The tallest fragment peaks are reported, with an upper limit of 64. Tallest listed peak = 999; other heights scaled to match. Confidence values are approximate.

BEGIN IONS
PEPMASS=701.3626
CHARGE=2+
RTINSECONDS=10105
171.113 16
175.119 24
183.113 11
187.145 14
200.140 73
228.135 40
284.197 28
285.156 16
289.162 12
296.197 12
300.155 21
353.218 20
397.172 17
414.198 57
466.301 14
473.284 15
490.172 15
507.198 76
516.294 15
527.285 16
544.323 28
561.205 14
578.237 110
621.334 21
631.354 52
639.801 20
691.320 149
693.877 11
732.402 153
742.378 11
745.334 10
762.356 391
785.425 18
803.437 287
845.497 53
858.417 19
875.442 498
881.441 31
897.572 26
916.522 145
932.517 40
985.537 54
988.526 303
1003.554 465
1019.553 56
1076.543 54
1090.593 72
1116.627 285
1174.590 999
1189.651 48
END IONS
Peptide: NIGEIIALAGC(cam)DR (very high, 99%)
Modifications: carbamidomethylation on C11
Chemical formula: C58H100N18O20S
Calculated monoisotopic mass: 1400.7082 Da
Matched intensity: 58%
Order taken from the database: N1-I2, G10-D12
Annotated peaks:
y(1) 175.12
a(2) 200.14
b(2) 228.14
b(3) 285.16
int. IGE 300.16
b(4)-NH3 397.17
b(4) 414.20
y(4)-NH3 490.17
y(4) 507.20
b(5) 527.29
y(5)-NH3 561.21
y(5) 578.24
y(6) 691.32
y(7)-NH3 745.33
y(7) 762.36
y(8)-NH3 858.42
y(8) 875.44
y(9) 988.53
y(11) 1174.59
Probably mixed in: AVILSLATSAAIGGR [z=2] - b(2) 171.11, b(3) 284.20, y(3) 289.16, y(5) 473.28, y(6) 544.32, y(7) 631.35, y(8) 732.40, y(9) 803.44, y(10) 916.52, y(11) 1003.55

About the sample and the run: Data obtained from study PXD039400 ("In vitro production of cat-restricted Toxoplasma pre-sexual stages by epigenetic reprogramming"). Organisms in this study: Homo sapiens and Toxoplasma gondii RH. Experimental condition: strain: RH AP2XII-1 mAID / AP2XI-2 mAID; material: infected human foreskin fibroblast cells; genotype: AP2XII-1 and AP2XI-2 conditional double knockdown (auxin-inducible degron); treatment: indole-3-acetic acid (AP2 depletion); time: 48 h; medium: DMEM with 10% fetal bovine serum. The protein sample was treated with trypsin for digestion. Instrument | Q Exactive HF.